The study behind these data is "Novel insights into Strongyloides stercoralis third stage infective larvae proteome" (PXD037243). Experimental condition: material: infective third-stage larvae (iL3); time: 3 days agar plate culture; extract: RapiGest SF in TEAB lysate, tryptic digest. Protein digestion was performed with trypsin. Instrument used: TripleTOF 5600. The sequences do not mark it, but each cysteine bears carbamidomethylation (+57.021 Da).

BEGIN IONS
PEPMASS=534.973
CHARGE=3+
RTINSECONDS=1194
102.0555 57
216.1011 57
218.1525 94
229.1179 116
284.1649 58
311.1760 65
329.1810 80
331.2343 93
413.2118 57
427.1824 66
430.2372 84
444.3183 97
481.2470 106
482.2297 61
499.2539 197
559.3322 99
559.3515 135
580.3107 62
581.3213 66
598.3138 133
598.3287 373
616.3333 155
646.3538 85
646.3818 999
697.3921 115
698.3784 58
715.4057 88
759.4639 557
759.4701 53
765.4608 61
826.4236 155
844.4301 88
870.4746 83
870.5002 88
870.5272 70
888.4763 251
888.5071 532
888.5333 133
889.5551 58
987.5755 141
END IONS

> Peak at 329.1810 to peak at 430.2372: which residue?
Delta = 101.0562; match: threonine (T) (residue mass 101.0477).

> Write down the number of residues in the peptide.
15 residues.

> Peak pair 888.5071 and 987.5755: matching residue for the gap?
They sit 99.0684 apart, and that matches valine (V) (residue mass 99.0684).

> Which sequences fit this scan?
NTLTSVVEISDLLAK
Estimated confidence: confident, 99%

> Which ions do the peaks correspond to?
  102.0555 imm E
  216.1011 b2
  218.1525 y2
  229.1179 int VE
  311.1760 b3-H2O
  329.1810 b3
  331.2343 y3
  430.2372 b4
  444.3183 y4
  499.2539 b5-H2O
  559.3515 y5
  598.3138 b6-H2O
  616.3333 b6
  646.3818 y6
  697.3921 b7-H2O
  698.3784 b7-NH3
  715.4057 b7
  759.4639 y7
  826.4236 b8-H2O
  844.4301 b8
  870.5002 y8-H2O
  888.5071 y8
  987.5755 y9

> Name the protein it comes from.
Voltage-dependent anion-selective channel (A0A0K0EJG1), residues 80 to 94.